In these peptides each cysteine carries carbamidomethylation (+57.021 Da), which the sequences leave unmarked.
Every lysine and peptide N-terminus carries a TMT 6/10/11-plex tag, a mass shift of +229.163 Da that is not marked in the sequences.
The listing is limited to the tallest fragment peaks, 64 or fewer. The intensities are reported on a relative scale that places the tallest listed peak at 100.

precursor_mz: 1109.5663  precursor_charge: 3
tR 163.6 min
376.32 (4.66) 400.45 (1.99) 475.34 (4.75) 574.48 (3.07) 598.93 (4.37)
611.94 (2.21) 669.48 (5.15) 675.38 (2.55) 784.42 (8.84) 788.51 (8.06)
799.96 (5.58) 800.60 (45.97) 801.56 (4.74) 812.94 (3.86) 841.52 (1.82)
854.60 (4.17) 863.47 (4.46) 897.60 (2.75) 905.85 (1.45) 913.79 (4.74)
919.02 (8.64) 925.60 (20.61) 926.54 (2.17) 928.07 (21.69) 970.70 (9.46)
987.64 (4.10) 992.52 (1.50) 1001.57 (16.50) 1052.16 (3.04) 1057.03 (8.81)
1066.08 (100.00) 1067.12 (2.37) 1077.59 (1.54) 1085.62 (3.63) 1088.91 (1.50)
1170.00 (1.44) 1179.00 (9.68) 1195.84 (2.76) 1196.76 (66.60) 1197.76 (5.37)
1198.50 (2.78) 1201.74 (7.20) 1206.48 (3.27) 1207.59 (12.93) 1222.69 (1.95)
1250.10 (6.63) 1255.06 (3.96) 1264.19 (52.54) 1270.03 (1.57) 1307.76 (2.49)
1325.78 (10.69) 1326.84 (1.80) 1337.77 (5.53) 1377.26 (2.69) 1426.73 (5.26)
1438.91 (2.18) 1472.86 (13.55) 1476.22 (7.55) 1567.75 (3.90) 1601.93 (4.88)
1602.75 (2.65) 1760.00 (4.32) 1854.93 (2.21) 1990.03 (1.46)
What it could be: {"AVMSGIHPAEDTEGTEFEPEGLPEVVK": "near certain"}
Error: -0.7 ppm
Intensity explained: 91%
Cleavages seen: 18 of 26
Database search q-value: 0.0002
Taxon: Homo sapiens
What each peak is: 376.32 y1; 475.34 y2; 574.48 y3; 598.93 y9 2+; 611.94 b10 2+; 669.48 b11 2+; 675.38 b5; 784.42 b13 2+; 788.51 b6; 800.60 y5; 812.94 b14 2+; 854.60 b15-H2O 2+; 863.47 b15 2+; 897.60 a7; 913.79 y6; 919.02 b16-H2O 2+; 925.60 b7; 926.54 b7 M+1; 928.07 b16 2+; 970.70 y7; 1001.57 b17 2+; 1057.03 b18-H2O 2+; 1066.08 b18 2+; 1179.00 b20 2+; 1196.76 y9; 1197.76 y9 M+1; 1201.74 y20 2+; 1207.59 b21 2+; 1222.69 b10; 1255.06 b22-H2O 2+; 1264.19 b22 2+; 1307.76 y10-H2O; 1325.78 y10; 1326.84 y10 M+1; 1337.77 b11; 1377.26 b24 2+; 1426.73 b25 2+; 1438.91 b12; 1472.86 y11; 1476.22 b26 2+; 1567.75 b13; 1601.93 y12; 1602.75 y12 M+1; 1760.00 y14; 1854.93 b16; 1990.03 y16

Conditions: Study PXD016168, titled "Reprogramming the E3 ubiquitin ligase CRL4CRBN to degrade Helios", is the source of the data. Biological source: Homo sapiens. Sample conditions: run type: fraction series; strain: Jurkat; material: cells; health: T-cell acute lymphoblastic leukemia cell line; time: 4 hours; tmt channels: vehicle (DMSO) x3, ALV1 1 µM, ALV2 1 µM; fraction: 15. The enzyme used for digestion was trypsin. MS/MS on Orbitrap Fusion Lumos, fragmentation by CID. The fragment scans are low resolution (about ±0.5 m/z).